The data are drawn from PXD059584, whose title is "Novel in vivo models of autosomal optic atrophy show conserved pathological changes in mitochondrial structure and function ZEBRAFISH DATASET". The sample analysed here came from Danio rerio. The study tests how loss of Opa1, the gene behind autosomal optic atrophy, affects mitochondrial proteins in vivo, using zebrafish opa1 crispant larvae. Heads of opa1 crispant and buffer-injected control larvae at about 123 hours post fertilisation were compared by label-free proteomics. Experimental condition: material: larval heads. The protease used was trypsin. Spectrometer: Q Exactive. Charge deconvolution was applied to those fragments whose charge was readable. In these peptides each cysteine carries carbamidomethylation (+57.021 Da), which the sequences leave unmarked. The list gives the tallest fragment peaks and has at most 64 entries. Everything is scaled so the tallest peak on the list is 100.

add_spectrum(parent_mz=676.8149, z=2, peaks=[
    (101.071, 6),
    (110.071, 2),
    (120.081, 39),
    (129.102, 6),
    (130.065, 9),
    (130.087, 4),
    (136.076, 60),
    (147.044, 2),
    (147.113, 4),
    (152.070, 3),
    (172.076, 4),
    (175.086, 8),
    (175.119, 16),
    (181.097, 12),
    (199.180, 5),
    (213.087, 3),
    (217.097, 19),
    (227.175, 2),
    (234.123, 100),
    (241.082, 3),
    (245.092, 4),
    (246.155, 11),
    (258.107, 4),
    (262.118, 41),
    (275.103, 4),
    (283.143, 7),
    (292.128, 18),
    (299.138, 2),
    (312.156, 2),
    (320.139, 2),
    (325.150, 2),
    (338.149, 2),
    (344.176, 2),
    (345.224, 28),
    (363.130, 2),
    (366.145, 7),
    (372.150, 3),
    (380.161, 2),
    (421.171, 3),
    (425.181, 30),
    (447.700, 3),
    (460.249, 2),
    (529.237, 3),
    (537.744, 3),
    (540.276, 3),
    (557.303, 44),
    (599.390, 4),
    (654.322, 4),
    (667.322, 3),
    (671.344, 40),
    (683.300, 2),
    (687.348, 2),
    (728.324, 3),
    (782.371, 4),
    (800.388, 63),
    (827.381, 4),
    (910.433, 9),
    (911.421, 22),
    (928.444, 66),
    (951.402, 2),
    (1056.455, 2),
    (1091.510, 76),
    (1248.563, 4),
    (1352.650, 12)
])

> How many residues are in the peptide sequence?
It contains 11 residues.

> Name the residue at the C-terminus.
It is arginine (R).

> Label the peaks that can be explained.
y1+ +R (175.119) | y2+ +A (246.155) | y3+ +V (345.224) | y4+ +D (460.249) | y5+ +P (557.303) | y6+ +N (671.344) | y7+ +E (800.388) | y8+ +Q (928.444) | y9+ +Y (1091.510) | b2+ +NF (262.118) | b3+ +Y (425.181) | y5-NH3+ (540.276) | y6-NH3+ (654.322) | y7-H2O+ (782.371) | y8-H2O+ (910.433) | y8-NH3+ (911.421) | y9-NH3++ (537.744) | b2-NH3+ (245.092) | a2+ (234.123) | int. PD (213.087) | int. QE (258.107) | int. YQ (292.128) | int. PDV (312.156) | int. QEN (372.150) | int. YQE (421.171) | imm Q (101.071) | imm F (120.081) | imm Y (136.076)

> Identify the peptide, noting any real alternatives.
NFYQENPDVAR (0.99)

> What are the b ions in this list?
b2 and b3.

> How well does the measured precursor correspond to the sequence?
Theory gives m/z 676.8151; the error is then -0.3 ppm.